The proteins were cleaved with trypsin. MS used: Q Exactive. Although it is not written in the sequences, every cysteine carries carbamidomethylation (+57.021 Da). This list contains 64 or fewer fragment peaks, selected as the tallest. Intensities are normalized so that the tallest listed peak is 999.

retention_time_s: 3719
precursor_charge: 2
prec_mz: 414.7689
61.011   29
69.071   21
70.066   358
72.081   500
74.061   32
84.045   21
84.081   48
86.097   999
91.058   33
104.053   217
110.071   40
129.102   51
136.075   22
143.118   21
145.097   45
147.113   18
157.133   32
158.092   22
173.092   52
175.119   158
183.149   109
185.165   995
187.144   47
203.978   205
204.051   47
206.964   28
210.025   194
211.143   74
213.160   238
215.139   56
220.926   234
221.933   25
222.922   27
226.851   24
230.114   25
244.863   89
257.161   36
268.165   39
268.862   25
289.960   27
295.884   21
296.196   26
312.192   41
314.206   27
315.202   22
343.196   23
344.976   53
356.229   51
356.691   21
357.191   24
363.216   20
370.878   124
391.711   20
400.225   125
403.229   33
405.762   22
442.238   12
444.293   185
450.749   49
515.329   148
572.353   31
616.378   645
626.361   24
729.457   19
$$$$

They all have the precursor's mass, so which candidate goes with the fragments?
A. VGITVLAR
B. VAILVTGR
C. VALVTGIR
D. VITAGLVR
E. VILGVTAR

Option D: VITAGLVR.

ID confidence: 99%
Annotated peaks: y1 (175.12); y4 (444.29); y5 (515.33); y6 (616.38); y7 (729.46); b2 (213.16); b3 (314.21); y1-NH3 (158.09); y2-NH3 (257.16); y7-H2O^2 (356.23); b3-H2O (296.20); a2 (185.17); precursor-H2O^2 (405.76); internal-TA-CO (145.10); internal-TA (173.09); internal-IT-CO (187.14); internal-IT (215.14); internal-TAG (230.11); internal-ITAG (343.20); imm. V (72.08); imm. T (74.06); imm. L/I (86.10)